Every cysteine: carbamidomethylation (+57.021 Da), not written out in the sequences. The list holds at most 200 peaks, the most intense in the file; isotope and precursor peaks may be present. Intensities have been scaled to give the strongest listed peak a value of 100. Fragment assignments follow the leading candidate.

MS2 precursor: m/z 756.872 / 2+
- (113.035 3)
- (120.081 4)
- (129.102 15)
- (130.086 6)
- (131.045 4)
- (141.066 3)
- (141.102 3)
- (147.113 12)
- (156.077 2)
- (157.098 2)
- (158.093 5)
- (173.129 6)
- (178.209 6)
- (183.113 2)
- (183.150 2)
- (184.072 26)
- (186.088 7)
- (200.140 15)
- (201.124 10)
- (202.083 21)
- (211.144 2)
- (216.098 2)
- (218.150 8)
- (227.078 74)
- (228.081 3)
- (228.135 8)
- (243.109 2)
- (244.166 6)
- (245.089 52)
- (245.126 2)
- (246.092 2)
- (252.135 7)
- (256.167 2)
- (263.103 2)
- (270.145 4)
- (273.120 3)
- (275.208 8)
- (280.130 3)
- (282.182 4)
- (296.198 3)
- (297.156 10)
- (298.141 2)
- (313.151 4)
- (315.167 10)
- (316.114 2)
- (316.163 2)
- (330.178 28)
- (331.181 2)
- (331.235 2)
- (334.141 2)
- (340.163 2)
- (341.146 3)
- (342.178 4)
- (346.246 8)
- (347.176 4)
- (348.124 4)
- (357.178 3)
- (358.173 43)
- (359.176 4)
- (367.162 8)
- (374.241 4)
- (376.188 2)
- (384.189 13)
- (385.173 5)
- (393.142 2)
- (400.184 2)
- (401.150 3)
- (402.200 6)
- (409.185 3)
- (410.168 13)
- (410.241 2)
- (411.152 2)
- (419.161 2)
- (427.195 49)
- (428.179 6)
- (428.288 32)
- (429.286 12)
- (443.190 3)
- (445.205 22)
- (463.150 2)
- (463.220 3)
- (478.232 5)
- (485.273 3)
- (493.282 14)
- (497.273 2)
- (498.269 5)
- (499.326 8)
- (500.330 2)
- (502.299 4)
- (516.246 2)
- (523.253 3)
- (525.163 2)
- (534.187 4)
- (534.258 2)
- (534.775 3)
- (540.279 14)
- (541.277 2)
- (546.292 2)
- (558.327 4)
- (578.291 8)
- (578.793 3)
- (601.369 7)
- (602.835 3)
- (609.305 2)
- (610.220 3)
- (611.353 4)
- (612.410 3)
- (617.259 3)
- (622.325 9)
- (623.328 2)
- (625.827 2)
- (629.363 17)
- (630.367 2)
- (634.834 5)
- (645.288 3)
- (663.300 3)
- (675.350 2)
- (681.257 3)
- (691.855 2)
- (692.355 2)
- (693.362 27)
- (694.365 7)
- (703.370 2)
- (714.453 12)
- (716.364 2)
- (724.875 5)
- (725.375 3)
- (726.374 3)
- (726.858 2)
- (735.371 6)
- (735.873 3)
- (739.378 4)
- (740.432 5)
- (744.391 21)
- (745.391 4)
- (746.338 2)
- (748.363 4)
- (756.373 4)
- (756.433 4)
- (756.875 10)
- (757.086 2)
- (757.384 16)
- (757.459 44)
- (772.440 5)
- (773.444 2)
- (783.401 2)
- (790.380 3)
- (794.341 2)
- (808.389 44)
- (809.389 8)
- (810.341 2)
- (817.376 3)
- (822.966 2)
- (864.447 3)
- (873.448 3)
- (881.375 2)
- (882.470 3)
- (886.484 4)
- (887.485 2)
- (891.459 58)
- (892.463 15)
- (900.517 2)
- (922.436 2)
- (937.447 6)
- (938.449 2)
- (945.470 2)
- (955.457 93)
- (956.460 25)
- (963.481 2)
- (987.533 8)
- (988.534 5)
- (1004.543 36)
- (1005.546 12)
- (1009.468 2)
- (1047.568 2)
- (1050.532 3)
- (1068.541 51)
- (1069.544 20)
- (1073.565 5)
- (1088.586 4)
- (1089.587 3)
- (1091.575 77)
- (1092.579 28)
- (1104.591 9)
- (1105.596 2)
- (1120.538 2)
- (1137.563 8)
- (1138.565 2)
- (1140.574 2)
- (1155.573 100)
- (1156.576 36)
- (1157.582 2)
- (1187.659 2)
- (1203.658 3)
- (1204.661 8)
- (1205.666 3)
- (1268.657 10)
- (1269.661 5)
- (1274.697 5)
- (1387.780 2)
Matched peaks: y1 = 147.113, y2 = 275.208, y3 = 346.246, y4 = 493.282, y5 = 622.325, y6 = 693.362, y7 = 808.389, y8 = 955.457, y8²⁺ = 478.232, y9 = 1068.541, y9²⁺ = 534.775, y10 = 1155.573, y10²⁺ = 578.291, y11 = 1268.657, y11²⁺ = 634.834, y1-H2O = 129.102, y1-NH3 = 130.086, y4-CH4SO = 429.286, y5-CH4SO = 558.327, y6-CH4SO = 629.363, y6-H2O = 675.350, y7-CH4SO = 744.391, y7-H2O = 790.380, y8-CH4SO = 891.459, y8-H2O = 937.447, y9-CH4SO = 1004.543, y9-H2O = 1050.532, y10-CH4SO = 1091.575, y10-H2O = 1137.563, y10-CH4SO²⁺ = 546.292, y11-CH4SO = 1204.661, y11-CH4SO²⁺ = 602.835, y11-H2O²⁺ = 625.827, prec-CH4SO²⁺ = 724.875, prec²⁺ = 756.875, LS-CO internal = 173.129, LS-H2O internal = 183.113, AK internal = 200.140, LS internal = 201.124, FD internal = 263.103, DAE internal = 316.114, FDA internal = 334.141, M[+15.9949]AK internal = 347.176, AEM[+15.9949] internal = 348.124, LFD internal = 376.188, AEM[+15.9949]A internal = 419.161, DAEM[+15.9949] internal = 463.150, SLFD internal = 463.220, imm. F = 120.081, y10²⁺+i = 578.793, y5+i = 623.328, y6-CH4SO+i = 630.367, y6+i = 694.365, prec-CH4SO²⁺+i = 725.375, y7-CH4SO+i = 745.391, prec²⁺+i = 757.384, y7+i = 809.389, y8-CH4SO+i = 892.463, y8-H2O+i = 938.449, y8+i = 956.460, y9-CH4SO+i = 1005.546, y9+i = 1069.544, y10-CH4SO+i = 1092.579, y10-H2O+i = 1138.565, y10+i = 1156.576, y10+2i = 1157.582, y11-CH4SO+i = 1205.666, y11+i = 1269.661
Peptide matches:
1. [+42.0106]-SN[+0.9840]LSLFDAEM[+15.9949]AKK, 90%
Modified residues: acetylation on the N-terminus, deamidation on N2 and oxidation on M10 | Backbone bonds with an ion: 11 of 12 | Precursor neutral mass: 1511.729 Da | Order taken from the database: S1-N2

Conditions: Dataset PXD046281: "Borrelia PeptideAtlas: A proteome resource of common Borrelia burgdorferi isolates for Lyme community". Organism: Borreliella burgdorferi.